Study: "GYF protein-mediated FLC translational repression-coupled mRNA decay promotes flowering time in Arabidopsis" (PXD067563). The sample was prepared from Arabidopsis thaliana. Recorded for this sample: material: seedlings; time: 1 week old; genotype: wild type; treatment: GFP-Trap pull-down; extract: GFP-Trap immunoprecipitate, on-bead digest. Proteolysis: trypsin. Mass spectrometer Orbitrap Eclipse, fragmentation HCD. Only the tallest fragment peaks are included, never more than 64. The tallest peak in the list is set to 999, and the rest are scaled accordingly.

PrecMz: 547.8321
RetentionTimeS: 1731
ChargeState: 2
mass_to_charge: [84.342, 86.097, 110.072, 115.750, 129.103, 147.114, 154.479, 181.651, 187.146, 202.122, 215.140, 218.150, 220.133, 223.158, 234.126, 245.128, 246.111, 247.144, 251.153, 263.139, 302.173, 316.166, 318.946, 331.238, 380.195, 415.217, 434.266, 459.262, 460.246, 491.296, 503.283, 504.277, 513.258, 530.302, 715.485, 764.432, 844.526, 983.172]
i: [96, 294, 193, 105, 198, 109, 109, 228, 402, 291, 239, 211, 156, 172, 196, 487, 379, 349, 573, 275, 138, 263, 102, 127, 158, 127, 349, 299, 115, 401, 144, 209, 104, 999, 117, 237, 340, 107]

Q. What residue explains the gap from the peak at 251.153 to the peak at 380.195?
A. They sit 129.042 apart, and that matches glutamate (E) (residue mass 129.043).

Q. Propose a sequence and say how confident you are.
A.
1. LHETALVIAK (confidence 0.99)

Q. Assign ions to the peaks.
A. 251.153 b2 | 491.296 y9++ | 844.526 y8 | 86.097 Imm-L/I | 764.432 b7 | 218.150 y2 | 129.103 y1-H2O | 110.072 Imm-H | 223.158 a2 | 380.195 b3 | 331.238 y3 | 715.485 y7 | 147.114 y1